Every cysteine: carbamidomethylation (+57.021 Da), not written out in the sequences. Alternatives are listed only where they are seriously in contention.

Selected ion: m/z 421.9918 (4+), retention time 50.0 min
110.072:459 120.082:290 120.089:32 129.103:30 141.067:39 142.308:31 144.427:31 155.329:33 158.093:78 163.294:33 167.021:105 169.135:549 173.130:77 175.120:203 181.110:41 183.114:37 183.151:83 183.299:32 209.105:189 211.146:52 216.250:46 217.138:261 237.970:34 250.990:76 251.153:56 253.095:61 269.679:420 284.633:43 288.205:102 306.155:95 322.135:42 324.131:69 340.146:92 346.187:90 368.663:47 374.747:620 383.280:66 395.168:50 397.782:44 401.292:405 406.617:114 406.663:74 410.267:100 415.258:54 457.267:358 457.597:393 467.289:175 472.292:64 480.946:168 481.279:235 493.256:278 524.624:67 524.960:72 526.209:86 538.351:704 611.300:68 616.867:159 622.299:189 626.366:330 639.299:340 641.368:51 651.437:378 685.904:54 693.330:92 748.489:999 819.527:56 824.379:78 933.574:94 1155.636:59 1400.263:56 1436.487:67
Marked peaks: {"110.072": "Imm-H", "158.093": "y1-NH3", "175.120": "y1", "181.110": "int(AH-CO)", "183.151": "int(PL-CO)", "209.105": "int(AH)", "211.146": "int(PL)", "217.138": "a2", "251.153": "int(LH)", "253.095": "int(HD)", "269.679": "y4++", "284.633": "b5++", "288.205": "y2", "324.131": "int(AHD)", "340.146": "int(MAH)", "374.747": "y6++", "383.280": "y3-H2O", "395.168": "int(AHDA)", "401.292": "y3", "410.267": "y7++", "457.267": "y12+++", "457.597": "y12+++ iso1", "467.289": "y8++", "480.946": "y13+++", "481.279": "y13+++ iso1", "524.624": "y14+++", "524.960": "y14+++ iso1", "538.351": "y4", "611.300": "a6", "616.867": "y11++", "639.299": "b6", "651.437": "y5", "748.489": "y6", "819.527": "y7", "933.574": "y8"}
Proposed peptide: LMAHDALNAPLHILR (confidence 99%)
PTMs: none | Theoretical neutral mass: 1683.9243 Da | Precursor mass error: +8.2 ppm | Share of listed intensity explained: 69% | Backbone bonds with an ion: 14 of 14 | From protein: Zinc finger ZZ-type and EF-hand domain-containing protein 1 (ZZEF1, O43149) | Position in protein: 2468-2482 | Taxon: Homo sapiens | Neutral mass: 1683.938 Da | Residues whose order the peaks leave open: none

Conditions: This one is from Homo sapiens. The method of fragmentation was HCD.